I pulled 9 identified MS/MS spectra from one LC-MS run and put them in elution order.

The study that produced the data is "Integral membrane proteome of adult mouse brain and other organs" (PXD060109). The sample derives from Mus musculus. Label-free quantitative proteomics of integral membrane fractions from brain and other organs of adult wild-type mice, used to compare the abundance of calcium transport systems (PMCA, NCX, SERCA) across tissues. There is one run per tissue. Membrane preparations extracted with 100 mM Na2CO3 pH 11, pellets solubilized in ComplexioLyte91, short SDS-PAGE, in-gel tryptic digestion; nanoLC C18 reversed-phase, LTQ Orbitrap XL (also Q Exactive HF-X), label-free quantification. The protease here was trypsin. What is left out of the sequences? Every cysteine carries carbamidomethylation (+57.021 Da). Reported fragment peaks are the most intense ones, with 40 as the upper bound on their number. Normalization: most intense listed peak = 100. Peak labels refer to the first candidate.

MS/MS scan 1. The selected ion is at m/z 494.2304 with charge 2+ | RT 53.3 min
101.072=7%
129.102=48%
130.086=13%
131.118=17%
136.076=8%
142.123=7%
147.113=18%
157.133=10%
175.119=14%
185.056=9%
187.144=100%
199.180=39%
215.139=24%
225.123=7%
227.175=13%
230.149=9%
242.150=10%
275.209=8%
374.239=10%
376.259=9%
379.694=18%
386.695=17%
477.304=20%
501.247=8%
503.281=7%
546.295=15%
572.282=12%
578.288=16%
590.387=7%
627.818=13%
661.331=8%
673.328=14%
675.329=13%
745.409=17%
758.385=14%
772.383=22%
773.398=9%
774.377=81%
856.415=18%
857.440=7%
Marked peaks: 129.102 [y1-H2O] | 130.086 [y1-NH3] | 147.113 [y1] | 379.694 [y6++] | 546.295 [y4] | 661.331 [y5] | 758.385 [y6]
Likeliest peptide: DNPDVNWK
Estimated probability: 0.90
PTMs: none
Theoretical neutral mass: 986.4458 Da
Species: Mus musculus
Residues whose order the peaks leave open: D1-N2, V5-W7

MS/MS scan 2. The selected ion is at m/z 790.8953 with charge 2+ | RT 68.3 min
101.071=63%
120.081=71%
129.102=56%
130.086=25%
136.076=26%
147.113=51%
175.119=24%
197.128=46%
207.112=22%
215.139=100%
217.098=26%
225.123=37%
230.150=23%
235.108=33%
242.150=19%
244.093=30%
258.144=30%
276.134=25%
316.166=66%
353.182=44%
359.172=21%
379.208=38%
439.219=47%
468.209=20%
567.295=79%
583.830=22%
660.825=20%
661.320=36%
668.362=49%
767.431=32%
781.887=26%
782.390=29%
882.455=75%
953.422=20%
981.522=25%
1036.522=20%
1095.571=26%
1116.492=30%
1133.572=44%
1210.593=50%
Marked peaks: 101.071 [Q immonium] | 129.102 [y1-H2O] | 130.086 [y1-NH3] | 136.076 [Y immonium] | 147.113 [y1] | 215.139 [a2] | 225.123 [b2-H2O] | 230.150 [internal TK] | 242.150 [internal LQ] | 244.093 [internal QD] | 258.144 [y2-H2O] | 353.182 [b3-H2O] | 439.219 [y3] | 468.209 [b4-H2O] | 660.825 [y11-H2O++] | 661.320 [y11-NH3++] | 668.362 [y5] | 767.431 [y6] | 781.887 [p-H2O++] | 782.390 [p-NH3++] | 882.455 [y7] | 981.522 [y8] | 1095.571 [y9] | 1210.593 [y10]
Likeliest peptide: ELQDNVDVTKYEK
Estimated probability: 0.99
PTMs: none
Theoretical neutral mass: 1579.7730 Da
Species: Mus musculus
Residues whose order the peaks leave open: E1-Q3, T9-K10, Y11-E12

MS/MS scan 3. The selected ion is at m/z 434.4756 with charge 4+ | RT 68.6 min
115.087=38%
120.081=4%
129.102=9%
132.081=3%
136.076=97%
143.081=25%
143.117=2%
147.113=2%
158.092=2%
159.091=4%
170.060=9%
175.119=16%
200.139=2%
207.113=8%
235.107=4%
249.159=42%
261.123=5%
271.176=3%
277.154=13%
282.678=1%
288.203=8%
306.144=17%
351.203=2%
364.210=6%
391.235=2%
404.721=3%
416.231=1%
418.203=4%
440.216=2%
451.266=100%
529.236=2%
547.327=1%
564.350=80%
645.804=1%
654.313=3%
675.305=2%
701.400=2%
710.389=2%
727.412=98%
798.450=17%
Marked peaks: 120.081 [F immonium] | 158.092 [y1-NH3] | 159.091 [W immonium] | 175.119 [y1] | 418.203 [y4] | 529.236 [y5-NH3] | 645.804 [y11-NH3++] | 654.313 [y11++] | 675.305 [y6]
Likeliest peptide: WIKFEEKVEQGGER
Estimated probability: 0.90
PTMs: none
Theoretical neutral mass: 1733.8737 Da
Species: Mus musculus
Residues whose order the peaks leave open: W1-K3, F4-V8, E9-Q10, G11-E13

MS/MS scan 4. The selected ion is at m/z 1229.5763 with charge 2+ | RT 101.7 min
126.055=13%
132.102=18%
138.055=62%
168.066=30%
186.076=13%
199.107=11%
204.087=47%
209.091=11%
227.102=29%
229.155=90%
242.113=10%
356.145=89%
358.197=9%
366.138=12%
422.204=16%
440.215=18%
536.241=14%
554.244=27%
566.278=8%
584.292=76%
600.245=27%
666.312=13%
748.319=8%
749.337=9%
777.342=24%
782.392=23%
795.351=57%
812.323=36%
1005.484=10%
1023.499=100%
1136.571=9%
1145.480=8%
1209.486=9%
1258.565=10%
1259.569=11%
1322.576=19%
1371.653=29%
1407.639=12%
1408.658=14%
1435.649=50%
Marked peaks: 132.102 [y1] | 199.107 [internal PT] | 209.091 [internal PE-H2O] | 227.102 [internal PE] | 229.155 [y2] | 242.113 [internal PGS] | 356.145 [internal PEE] | 358.197 [y3] | 440.215 [internal PGSPT] | 554.244 [internal PTPEE] | 566.278 [y5-H2O] | 584.292 [y5] | 600.245 [b5] | 782.392 [y7] | 812.323 [b7] | 1005.484 [y10-H2O] | 1023.499 [y10] | 1145.480 [b11-CH4SO] | 1209.486 [b11] | 1258.565 [b12-CH4SO] | 1259.569 [b12-CH4SO 13C] | 1322.576 [b12] | 1371.653 [b13-CH4SO] | 1435.649 [b13]
Likeliest peptide: M(ox)LSHDPDPNGELLPGSPTPEEPI
Estimated probability: 0.99
PTMs: oxidation on M1
Theoretical neutral mass: 2457.1370 Da
Residues whose order the peaks leave open: M1-D5, P6-D7, P8-E11, P14-S16, P17-T18, P19-E20

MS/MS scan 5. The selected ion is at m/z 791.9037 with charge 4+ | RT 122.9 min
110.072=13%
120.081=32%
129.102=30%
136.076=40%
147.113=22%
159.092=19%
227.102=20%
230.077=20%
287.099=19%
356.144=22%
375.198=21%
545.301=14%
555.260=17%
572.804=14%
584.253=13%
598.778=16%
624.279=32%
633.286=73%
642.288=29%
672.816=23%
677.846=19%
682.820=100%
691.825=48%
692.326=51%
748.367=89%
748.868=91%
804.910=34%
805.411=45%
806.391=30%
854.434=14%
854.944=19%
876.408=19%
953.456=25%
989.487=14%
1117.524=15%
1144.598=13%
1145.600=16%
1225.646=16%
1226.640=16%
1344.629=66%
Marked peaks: 110.072 [H immonium] | 129.102 [y1-H2O] | 136.076 [Y immonium] | 147.113 [y1] | 227.102 [internal PE] | 356.144 [internal PEE] | 375.198 [y3] | 545.301 [y5] | 555.260 [b12++] | 584.253 [internal PEELD] | 598.778 [b13++] | 633.286 [b14-H2O++] | 642.288 [b14++] | 672.816 [y12++] | 682.820 [b15-H2O++] | 691.825 [b15++] | 692.326 [b15++ 13C] | 748.367 [b16++] | 748.868 [b16++ 13C] | 804.910 [b17++] | 805.411 [b17++ 13C] | 854.434 [b18++] | 876.408 [y8] | 989.487 [y9] | 1225.646 [y25-H2O++] | 1344.629 [y12]
Likeliest peptide: HYASHTGGAVGASSVLLVLPEELDSEAVNNK
Estimated probability: 0.90
PTMs: none
Theoretical neutral mass: 3163.5786 Da
Species: Mus musculus
Residues whose order the peaks leave open: H1-A12, P20-E22, D24-E26, A27-V28

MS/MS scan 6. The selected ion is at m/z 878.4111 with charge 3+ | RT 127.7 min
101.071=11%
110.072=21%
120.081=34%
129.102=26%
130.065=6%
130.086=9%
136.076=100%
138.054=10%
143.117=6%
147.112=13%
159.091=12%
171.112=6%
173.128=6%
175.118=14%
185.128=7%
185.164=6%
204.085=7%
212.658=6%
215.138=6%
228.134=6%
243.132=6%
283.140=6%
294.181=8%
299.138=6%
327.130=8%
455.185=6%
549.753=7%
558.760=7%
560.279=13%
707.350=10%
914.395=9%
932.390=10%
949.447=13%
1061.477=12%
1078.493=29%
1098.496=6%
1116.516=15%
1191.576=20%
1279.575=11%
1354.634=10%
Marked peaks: 101.071 [Q immonium] | 110.072 [H immonium] | 120.081 [F immonium] | 129.102 [y1-H2O] | 130.086 [y1-NH3] | 136.076 [Y immonium] | 147.112 [y1] | 185.128 [internal LA] | 215.138 [internal IE-CO] | 243.132 [internal IE] | 294.181 [y2] | 327.130 [b4-H2O] | 455.185 [b5-H2O] | 549.753 [b11-H2O++] | 558.760 [b11++] | 560.279 [y4] | 707.350 [y5] | 932.390 [b9] | 949.447 [y7] | 1061.477 [y8-NH3] | 1078.493 [y8] | 1098.496 [b11-H2O] | 1116.516 [b11] | 1191.576 [y9] | 1279.575 [b12] | 1354.634 [y10]
Likeliest peptide: EAGSQKDESLAYYIENQFHEFK
Estimated probability: 0.90
PTMs: none
Theoretical neutral mass: 2632.2082 Da
Species: Mus musculus
Residues whose order the peaks leave open: E1-S9, L10-A11, N16-Q17, H19-E20

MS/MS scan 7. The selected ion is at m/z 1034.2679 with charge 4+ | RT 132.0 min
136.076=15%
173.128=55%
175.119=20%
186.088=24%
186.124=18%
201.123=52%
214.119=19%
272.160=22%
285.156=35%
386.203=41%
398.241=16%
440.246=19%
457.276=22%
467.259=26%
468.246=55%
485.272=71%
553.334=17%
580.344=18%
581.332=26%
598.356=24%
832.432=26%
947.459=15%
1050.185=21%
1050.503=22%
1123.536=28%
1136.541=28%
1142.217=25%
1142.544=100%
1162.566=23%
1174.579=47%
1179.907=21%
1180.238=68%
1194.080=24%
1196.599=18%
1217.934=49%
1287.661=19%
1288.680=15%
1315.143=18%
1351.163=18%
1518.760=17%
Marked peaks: 136.076 [Y immonium] | 173.128 [a2] | 175.119 [y1] | 186.088 [internal AN] | 186.124 [internal GK] | 201.123 [b2] | 214.119 [internal NV] | 272.160 [b3] | 285.156 [internal ANV] | 386.203 [b4] | 398.241 [internal LANV] | 457.276 [a5] | 467.259 [b5-H2O] | 468.246 [b5-NH3] | 485.272 [b5] | 580.344 [b6-H2O] | 581.332 [b6-NH3] | 598.356 [b6] | 832.432 [y7] | 947.459 [y8] | 1136.541 [y20-NH3++] | 1174.579 [y10] | 1287.661 [y11] | 1351.163 [b28-NH3++]
Likeliest peptide: SLANVILGGYGTTSTAGGKPM(ox)EISGTHTEINLDNAVEMIR
Estimated probability: 0.90
PTMs: oxidation on M21
Theoretical neutral mass: 4133.0409 Da
Species: Mus musculus
Residues whose order the peaks leave open: S1-L2, L7-E29, N31-L32, N34-I39

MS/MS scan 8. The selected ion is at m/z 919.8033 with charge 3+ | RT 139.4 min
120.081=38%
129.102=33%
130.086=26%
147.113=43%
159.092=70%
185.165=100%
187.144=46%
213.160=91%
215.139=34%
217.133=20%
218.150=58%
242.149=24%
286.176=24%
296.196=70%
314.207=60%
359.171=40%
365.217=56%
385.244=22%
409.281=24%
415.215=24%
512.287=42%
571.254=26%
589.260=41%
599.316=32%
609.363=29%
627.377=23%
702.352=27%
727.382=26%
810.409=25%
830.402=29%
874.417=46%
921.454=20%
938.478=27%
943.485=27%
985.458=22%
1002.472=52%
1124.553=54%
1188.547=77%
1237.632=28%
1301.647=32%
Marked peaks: 120.081 [F immonium] | 129.102 [y1-H2O] | 130.086 [y1-NH3] | 147.113 [y1] | 159.092 [W immonium] | 185.165 [a2] | 187.144 [internal TI-CO] | 213.160 [b2] | 215.139 [internal TI] | 218.150 [y2] | 242.149 [internal LQ] | 286.176 [internal TIA] | 296.196 [b3-H2O] | 314.207 [b3] | 359.171 [internal PFN] | 365.217 [y3] | 385.244 [internal VTIA] | 409.281 [b4-H2O] | 512.287 [y4] | 589.260 [internal PFNTE] | 599.316 [y5] | 609.363 [b6-H2O] | 627.377 [b6] | 727.382 [y6] | 874.417 [y7] | 938.478 [y8-CH4SO] | 985.458 [y8-NH3] | 1002.472 [y8] | 1124.553 [y9-CH4SO] | 1188.547 [y9] | 1237.632 [y10-CH4SO] | 1301.647 [y10]
Likeliest peptide: IVTIAEPFNTELQLWQM(ox)QSFFAK
Estimated probability: 0.99
PTMs: oxidation on M17
Theoretical neutral mass: 2756.3884 Da
Species: Mus musculus
Residues whose order the peaks leave open: I1-V2, I4-E6, P7-Q13

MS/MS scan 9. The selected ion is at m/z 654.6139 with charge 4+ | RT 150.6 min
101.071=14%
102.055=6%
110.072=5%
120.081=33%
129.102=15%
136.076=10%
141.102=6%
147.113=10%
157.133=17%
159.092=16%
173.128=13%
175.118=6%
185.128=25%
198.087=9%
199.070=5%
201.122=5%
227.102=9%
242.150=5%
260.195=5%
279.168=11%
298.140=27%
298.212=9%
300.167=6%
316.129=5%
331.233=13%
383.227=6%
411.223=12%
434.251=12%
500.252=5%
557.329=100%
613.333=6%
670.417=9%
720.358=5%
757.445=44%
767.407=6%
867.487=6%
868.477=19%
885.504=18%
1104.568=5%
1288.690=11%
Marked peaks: 101.071 [Q immonium] | 102.055 [E immonium] | 120.081 [F immonium] | 129.102 [y1-H2O] | 147.113 [y1] | 157.133 [a2] | 159.092 [W immonium] | 173.128 [internal SI-CO] | 185.128 [b2] | 201.122 [internal SI] | 227.102 [internal PE] | 242.150 [internal IQ] | 260.195 [y2] | 279.168 [y5++] | 298.140 [internal PEA] | 298.212 [b3] | 316.129 [internal WE] | 331.233 [y3] | 411.223 [internal IPEA] | 434.251 [y8-H2O++] | 500.252 [internal AIWE] | 557.329 [y5] | 613.333 [b5] | 670.417 [y6] | 757.445 [y7] | 767.407 [b7-H2O] | 867.487 [y8-H2O] | 868.477 [y8-NH3] | 885.504 [y8] | 1288.690 [b11]
Likeliest peptide: LAIWEATLDKFIESIQSIPEALK
Estimated probability: 0.99
PTMs: none
Theoretical neutral mass: 2614.4258 Da
Species: Mus musculus
Residues whose order the peaks leave open: L1-A2, W4-E5, A6-F11, I12-I15, P19-E20